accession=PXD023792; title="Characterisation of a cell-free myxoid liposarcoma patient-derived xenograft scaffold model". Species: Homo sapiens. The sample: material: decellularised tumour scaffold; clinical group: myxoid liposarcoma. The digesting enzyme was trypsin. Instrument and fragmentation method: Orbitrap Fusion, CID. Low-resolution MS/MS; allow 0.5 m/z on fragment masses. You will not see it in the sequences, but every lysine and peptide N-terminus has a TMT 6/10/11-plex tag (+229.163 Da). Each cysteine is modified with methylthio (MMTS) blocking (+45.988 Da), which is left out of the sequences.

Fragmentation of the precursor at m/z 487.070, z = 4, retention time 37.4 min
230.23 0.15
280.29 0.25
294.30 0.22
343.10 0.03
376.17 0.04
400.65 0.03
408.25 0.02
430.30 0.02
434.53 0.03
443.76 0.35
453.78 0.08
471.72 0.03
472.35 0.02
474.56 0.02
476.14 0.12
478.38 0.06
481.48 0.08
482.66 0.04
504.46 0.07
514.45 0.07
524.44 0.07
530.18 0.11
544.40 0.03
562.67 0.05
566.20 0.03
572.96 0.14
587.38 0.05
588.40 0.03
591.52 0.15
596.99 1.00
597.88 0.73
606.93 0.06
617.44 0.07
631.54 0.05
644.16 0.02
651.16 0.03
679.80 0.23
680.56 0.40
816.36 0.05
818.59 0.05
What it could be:
* KPGKTEIQK (confidence 0.95)
PTMs: only the fixed ones; Elemental formula: C77[13C]16H161N17[15N]4O22; Bonds covered: 5 of 8; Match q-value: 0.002; Protein: Collagen alpha-1(XII) chain (COL12A1, Q99715); Position in protein: 124-132; Taxon: Homo sapiens; Residues whose order the peaks leave open: G3-E6
Labelled peaks:
230.23 0.15 (none)
280.29 0.25 (none)
294.30 0.22 (b1^2)
343.10 0.03 (none)
376.17 0.04 (y1)
400.65 0.03 (none)
408.25 0.02 (none)
430.30 0.02 (none)
434.53 0.03 (none)
443.76 0.35 (b6^3)
453.78 0.08 (none)
471.72 0.03 (none)
472.35 0.02 (none)
474.56 0.02 (none)
476.14 0.12 (none)
478.38 0.06 (none)
481.48 0.08 (b7^3)
482.66 0.04 (none)
504.46 0.07 (y2)
514.45 0.07 (none)
524.44 0.07 (none)
530.18 0.11 (none)
544.40 0.03 (none)
562.67 0.05 (none)
566.20 0.03 (none)
572.96 0.14 (none)
587.38 0.05 (b1)
588.40 0.03 (none)
591.52 0.15 (b5-18^2)
596.99 1.00 (none)
597.88 0.73 (none)
606.93 0.06 (none)
617.44 0.07 (y3)
631.54 0.05 (y7^2)
644.16 0.02 (none)
651.16 0.03 (none)
679.80 0.23 (y8^2)
680.56 0.40 (none)
816.36 0.05 (none)
818.59 0.05 (none)